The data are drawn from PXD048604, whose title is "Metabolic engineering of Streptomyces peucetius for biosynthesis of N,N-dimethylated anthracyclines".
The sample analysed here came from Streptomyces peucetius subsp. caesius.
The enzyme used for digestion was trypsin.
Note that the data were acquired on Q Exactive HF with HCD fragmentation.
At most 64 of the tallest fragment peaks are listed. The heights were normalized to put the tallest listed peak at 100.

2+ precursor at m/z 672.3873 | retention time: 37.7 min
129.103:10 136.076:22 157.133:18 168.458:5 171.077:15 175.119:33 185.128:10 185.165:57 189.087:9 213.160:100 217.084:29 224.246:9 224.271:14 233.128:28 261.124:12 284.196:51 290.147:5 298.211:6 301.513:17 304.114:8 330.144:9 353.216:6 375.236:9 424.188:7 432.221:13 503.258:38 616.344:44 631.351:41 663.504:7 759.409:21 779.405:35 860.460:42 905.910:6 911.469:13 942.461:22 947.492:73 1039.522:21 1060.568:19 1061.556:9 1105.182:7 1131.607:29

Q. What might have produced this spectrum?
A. VLALSTQGQASLR (prob. 0.99)

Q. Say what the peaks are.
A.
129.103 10 ?
136.076 22 ?
157.133 18 int LA-CO
168.458 5 ?
171.077 15 int ST-H2O
175.119 33 y1
185.128 10 int LA
185.165 57 a2
189.087 9 int ST
213.160 100 b2
217.084 29 ?
224.246 9 ?
224.271 14 ?
233.128 28 ?
261.124 12 ?
284.196 51 b3
290.147 5 ?
298.211 6 int LAL
301.513 17 ?
304.114 8 ?
330.144 9 ?
353.216 6 ?
375.236 9 y3
424.188 7 ?
432.221 13 ?
503.258 38 ?
616.344 44 ?
631.351 41 y6
663.504 7 ?
759.409 21 y7
779.405 35 ?
860.460 42 y8
905.910 6 ?
911.469 13 ?
942.461 22 ?
947.492 73 y9
1039.522 21 ?
1060.568 19 y10
1061.556 9 ?
1105.182 7 ?
1131.607 29 y11
Further peaks fit a co-eluting peptide: TDSPYYLAAADR, 2+, precursor 671.82. Ions: y2 290.147, b3 304.114, y4 432.221, y5 503.258, y6 616.344, y7 779.405, y8 942.461, y9 1039.522